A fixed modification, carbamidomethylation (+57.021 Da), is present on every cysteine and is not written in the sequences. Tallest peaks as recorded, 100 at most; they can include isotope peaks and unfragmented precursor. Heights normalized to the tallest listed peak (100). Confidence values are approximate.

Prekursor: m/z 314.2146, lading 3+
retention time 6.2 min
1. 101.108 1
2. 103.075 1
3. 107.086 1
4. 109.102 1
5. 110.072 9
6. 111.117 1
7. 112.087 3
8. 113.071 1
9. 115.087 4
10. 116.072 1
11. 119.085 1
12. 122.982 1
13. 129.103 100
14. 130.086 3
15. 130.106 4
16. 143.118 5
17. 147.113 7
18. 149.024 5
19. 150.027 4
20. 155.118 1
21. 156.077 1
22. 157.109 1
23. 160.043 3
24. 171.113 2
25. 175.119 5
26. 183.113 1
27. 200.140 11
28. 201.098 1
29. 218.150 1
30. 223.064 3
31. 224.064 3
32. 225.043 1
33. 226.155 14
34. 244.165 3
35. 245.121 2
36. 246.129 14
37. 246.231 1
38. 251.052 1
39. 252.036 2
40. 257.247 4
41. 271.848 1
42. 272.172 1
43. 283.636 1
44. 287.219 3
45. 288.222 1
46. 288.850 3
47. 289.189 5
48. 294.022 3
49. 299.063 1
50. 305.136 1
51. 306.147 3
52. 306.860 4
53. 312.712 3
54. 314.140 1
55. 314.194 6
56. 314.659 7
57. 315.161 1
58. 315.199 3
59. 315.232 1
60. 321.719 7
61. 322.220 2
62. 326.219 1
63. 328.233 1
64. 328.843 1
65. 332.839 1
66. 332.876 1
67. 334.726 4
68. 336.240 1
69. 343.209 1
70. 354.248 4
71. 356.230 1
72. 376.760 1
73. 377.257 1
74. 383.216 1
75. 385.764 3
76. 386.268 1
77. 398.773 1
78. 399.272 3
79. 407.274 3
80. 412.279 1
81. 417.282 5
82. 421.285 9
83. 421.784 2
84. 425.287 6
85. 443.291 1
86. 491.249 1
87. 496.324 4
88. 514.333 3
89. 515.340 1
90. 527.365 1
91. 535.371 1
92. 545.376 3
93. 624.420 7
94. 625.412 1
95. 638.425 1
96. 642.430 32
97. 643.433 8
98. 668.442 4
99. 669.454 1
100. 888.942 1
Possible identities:
#1 VAKPKKAAK (prob. 0.99)
Calculated mass: 939.6229 Da | Matched intensity: 57% | Taxon: Homo sapiens | Precursor neutral mass: 939.622 Da
Fragment assignments:
147.113	y1
218.150	y2
289.189	y3
417.282	y4
545.376	y5
642.430	y6
321.719	y6++
385.764	y7++
421.285	y8++
171.113	b2
129.103	y1-H2O
130.086	y1-NH3
200.140	y2-H2O
399.272	y4-H2O
377.257	y7-NH3++
143.118	a2
328.233	internal KKA
354.248	internal KPK
425.287	internal AKPK
496.324	internal PKKAA
101.108	imm K
130.106	y1-H2O M+1
322.220	y6++ M+1
386.268	y7++ M+1
421.784	y8++ M+1
643.433	y6 M+1

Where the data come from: In terms of species, the sample is from Homo sapiens. Sample conditions: material: ejaculated spermatozoa. Proteins were subjected to digestion with trypsin. The spectra were recorded with HCD fragmentation.